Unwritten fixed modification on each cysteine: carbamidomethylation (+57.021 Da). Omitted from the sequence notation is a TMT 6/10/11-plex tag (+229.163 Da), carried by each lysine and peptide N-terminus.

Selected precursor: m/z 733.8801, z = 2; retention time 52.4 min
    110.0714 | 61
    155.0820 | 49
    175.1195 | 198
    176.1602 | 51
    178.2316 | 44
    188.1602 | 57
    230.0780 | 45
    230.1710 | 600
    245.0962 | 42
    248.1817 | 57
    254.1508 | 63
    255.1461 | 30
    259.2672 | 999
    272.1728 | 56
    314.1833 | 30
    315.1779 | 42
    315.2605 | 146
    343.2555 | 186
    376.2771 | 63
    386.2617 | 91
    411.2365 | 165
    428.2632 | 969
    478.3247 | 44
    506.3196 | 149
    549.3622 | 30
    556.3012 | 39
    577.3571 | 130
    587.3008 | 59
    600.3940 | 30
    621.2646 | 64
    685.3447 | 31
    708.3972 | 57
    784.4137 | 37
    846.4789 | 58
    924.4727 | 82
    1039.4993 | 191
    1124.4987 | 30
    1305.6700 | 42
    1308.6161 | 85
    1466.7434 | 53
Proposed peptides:
#1 LYAMTDDPGVR [0.99]
Modified residues: only the fixed ones; Molecular formula: C61[13C]4H104N15[15N]O20S; Precursor mass error: +1.3 ppm; Matched intensity: 59%; Bond coverage: 7 of 10; Protein: Uncharacterized protein YjqC (yjqC, O34423); Position in protein: 160-170; Species: Bacillus subtilis; Measured neutral mass: 1465.746 Da; Order taken from the database: T5-D6, P8-V10
Identified fragments: 155.0820 [internal PG]; 175.1195 [y1]; 230.1710 [intact tag]; 254.1508 [internal PGV]; 314.1833 [y3-NH3]; 315.2605 [a1]; 343.2555 [b1]; 411.2365 [y4-NH3]; 428.2632 [y4]; 478.3247 [a2]; 506.3196 [b2]; 549.3622 [a3]; 577.3571 [b3]; 708.3972 [b4]; 924.4727 [b6]; 1039.4993 [b7]; 1124.4987 [y10]

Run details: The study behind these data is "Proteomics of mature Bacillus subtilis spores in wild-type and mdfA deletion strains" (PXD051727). Sample from Bacillus subtilis PY79. Peptides were generated by digestion with trypsin. The instrument in this experiment was Orbitrap Fusion.